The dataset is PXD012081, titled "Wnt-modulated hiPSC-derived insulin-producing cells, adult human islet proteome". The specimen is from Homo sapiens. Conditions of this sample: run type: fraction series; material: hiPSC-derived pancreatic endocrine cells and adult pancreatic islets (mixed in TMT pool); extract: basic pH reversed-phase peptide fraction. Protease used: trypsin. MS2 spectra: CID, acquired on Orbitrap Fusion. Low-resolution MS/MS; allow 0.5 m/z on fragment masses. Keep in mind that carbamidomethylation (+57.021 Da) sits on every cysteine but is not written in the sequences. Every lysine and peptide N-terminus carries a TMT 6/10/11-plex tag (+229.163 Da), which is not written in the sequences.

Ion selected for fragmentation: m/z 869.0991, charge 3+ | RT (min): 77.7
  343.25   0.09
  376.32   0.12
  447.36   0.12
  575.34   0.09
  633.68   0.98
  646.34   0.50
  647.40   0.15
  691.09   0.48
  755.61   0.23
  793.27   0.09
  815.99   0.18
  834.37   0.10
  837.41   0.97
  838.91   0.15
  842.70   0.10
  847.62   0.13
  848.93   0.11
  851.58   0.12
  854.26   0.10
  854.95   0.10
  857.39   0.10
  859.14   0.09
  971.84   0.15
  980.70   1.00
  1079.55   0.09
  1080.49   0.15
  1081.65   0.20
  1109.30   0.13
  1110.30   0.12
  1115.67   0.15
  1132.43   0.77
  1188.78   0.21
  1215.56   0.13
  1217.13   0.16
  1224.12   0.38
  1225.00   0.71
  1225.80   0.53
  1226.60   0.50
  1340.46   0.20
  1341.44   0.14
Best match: ITSDFSSEEDRSSSCLQAK
Confidence in the match: almost certain, 99%
PTMs: only the fixed ones; Error: +0.4 ppm; Explained intensity: 51%; Protein: Nesprin-2 (SYNE2, Q8WXH0); Location: 1137-1155; Residues the ladder does not order: S3-D4, S6-E8, S12-L16
Annotation:
  343.25   0.09 "b1"
  376.32   0.12 "y1"
  447.36   0.12 "y2"
  575.34   0.09 "y3"
  633.68   0.98 "y9++"
  646.34   0.50 "b4"
  647.40   0.15 "b4 isotope"
  691.09   0.48 "y10++"
  755.61   0.23 "y11++"
  793.27   0.09 "b5"
  815.99   0.18 "?"
  834.37   0.10 "?"
  837.41   0.97 "?"
  838.91   0.15 "?"
  842.70   0.10 "?"
  847.62   0.13 "?"
  848.93   0.11 "?"
  851.58   0.12 "?"
  854.26   0.10 "?"
  854.95   0.10 "?"
  857.39   0.10 "?"
  859.14   0.09 "?"
  971.84   0.15 "?"
  980.70   1.00 "y15++"
  1079.55   0.09 "?"
  1080.49   0.15 "?"
  1081.65   0.20 "y17++"
  1109.30   0.13 "y8"
  1110.30   0.12 "y8 isotope"
  1115.67   0.15 "b18++"
  1132.43   0.77 "y18++"
  1188.78   0.21 "?"
  1215.56   0.13 "?"
  1217.13   0.16 "?"
  1224.12   0.38 "?"
  1225.00   0.71 "?"
  1225.80   0.53 "?"
  1226.60   0.50 "?"
  1340.46   0.20 "b10"
  1341.44   0.14 "b10 isotope"